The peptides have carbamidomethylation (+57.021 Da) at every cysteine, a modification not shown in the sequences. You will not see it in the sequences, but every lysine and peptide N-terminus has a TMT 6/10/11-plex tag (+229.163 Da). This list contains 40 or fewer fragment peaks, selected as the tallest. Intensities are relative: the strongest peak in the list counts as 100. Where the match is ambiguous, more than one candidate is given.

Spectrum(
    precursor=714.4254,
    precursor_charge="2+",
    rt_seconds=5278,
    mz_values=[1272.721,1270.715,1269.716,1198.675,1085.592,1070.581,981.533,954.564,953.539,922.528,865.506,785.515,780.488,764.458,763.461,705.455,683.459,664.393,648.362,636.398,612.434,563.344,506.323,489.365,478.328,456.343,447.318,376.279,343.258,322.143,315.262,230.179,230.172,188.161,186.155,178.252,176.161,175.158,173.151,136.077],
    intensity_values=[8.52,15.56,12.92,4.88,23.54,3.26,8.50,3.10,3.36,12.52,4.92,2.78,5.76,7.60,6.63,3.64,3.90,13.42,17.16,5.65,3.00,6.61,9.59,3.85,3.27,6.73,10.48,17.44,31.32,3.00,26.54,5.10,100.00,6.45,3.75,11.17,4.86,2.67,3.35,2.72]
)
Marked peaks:
- y1 +K, 376.279
- y2 +A, 447.318
- y4 +VW[Dioxidation], 764.458
- y5 +T, 865.506
- y6 +G, 922.528
- y7 +Y, 1085.592
- b1 +I, 343.258
- b2 +Y, 506.323
- b3 +G, 563.344
- b4 +T, 664.393
- b5 +V, 763.461
- b6 +W[Dioxidation], 981.533
- y3-NH3, 648.362
- a1, 315.262
- a2, 478.328
- a4, 636.398
- a6, 953.539
- int(YGT), 322.143
- immonium Y, 136.077
- whole tag, 230.172
Top hit: IYGTVW[Dioxidation]AK - fairly high
Modifications: dioxidation on W6; Matched intensity: 73%; Bond coverage: 7 of 7; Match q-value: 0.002; Measured neutral mass: 1426.836 Da; Stretches of unproven order: none

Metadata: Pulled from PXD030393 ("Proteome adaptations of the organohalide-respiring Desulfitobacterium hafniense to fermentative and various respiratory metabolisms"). Organism: Desulfitobacterium hafniense DCB-2. Experimental condition: strain: DCB-2; material: cells; extract: OFF-Gel peptide fraction; fraction: 12. Peptides were produced with trypsin as the protease. Measured on Orbitrap Fusion Lumos (HCD).